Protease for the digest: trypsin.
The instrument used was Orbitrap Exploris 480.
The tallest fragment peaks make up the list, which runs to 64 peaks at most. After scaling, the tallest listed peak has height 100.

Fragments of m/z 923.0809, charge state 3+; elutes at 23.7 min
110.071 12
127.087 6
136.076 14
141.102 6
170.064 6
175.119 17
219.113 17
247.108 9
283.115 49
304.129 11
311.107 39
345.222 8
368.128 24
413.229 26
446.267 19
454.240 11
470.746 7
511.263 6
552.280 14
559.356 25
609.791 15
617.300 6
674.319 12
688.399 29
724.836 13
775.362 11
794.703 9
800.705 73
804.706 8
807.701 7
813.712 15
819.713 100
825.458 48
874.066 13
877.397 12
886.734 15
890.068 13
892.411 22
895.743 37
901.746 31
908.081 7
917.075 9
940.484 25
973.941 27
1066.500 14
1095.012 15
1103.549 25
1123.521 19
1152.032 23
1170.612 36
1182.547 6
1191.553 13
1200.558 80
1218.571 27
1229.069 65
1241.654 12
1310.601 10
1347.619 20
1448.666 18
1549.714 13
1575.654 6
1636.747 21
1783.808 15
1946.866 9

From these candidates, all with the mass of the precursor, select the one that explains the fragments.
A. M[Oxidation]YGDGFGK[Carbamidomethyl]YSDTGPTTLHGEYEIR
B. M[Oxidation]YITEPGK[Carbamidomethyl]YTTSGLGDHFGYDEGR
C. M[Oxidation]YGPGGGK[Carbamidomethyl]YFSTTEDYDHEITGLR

Best fit: C
Matched b and y ions stand at 6 for A, 4 for B and 33 for C.

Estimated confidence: fairly confident, 90%
Matched peaks:
y1 175.119
y3 345.222
y4 446.267
y5 559.356
y6 688.399
y7 825.458
y7++ 413.229
y8 940.484
y8++ 470.746
y9 1103.549
y9++ 552.280
y10 1218.571
y10++ 609.791
y11 1347.619
y11++ 674.319
y12 1448.666
y12++ 724.836
y13 1549.714
y13++ 775.362
y14 1636.747
y15 1783.808
y15++ 892.411
y16 1946.866
y16++ 973.941
y17++ 1066.500
y18++ 1095.012
y19++ 1123.521
y20++ 1152.032
y21++ 1200.558
y21+++ 800.705
y22++ 1229.069
y22+++ 819.713
y23++ 1310.601
y23+++ 874.066
b2 311.107
b3 368.128
y21-H2O++ 1191.553
b2-CH4SO 247.108
b3-CH4SO 304.129
a2 283.115
p-CH4SO+++ 901.746
p-H2O+++ 917.075
internal PGGGK[Carbamidomethyl] 454.240
internal PGGGK[Carbamidomethyl]Y 617.300
Imm-H 110.071
Imm-Y 136.076